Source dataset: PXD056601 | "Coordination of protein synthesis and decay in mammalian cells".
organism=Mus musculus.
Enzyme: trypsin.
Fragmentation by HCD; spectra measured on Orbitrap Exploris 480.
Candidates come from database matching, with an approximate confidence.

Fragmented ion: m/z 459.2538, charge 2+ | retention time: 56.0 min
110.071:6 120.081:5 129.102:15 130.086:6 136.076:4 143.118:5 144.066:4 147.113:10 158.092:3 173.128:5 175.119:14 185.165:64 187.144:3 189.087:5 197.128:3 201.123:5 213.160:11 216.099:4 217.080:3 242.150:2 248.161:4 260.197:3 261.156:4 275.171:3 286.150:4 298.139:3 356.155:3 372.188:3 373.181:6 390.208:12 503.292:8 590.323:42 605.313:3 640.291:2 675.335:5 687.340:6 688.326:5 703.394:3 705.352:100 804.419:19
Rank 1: LVDSLSQR [confident]
Elemental formula: C38H68N12O14; Mass error: -5.2 ppm; Backbone bonds with an ion: 6 of 7; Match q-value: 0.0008; Protein: Septin-9 (Septin9, Q80UG5); Protein positions: 77-84; Organism: Mus musculus; Neutral mass: 916.493 Da; Residues the ladder does not order: S6-Q7
Labelled peaks:
175.119  y_1+
390.208  y_3+
503.292  y_4+
590.323  y_5+
705.352  y_6+
804.419  y_7+
213.160  b_2+
158.092  y_1-NH3+
286.150  y_2-NH3+
373.181  y_3-NH3+
687.340  y_6-H2O+
688.326  y_6-NH3+
185.165  a_2+
173.128  SL-CO internal
201.123  SL internal
216.099  SQ internal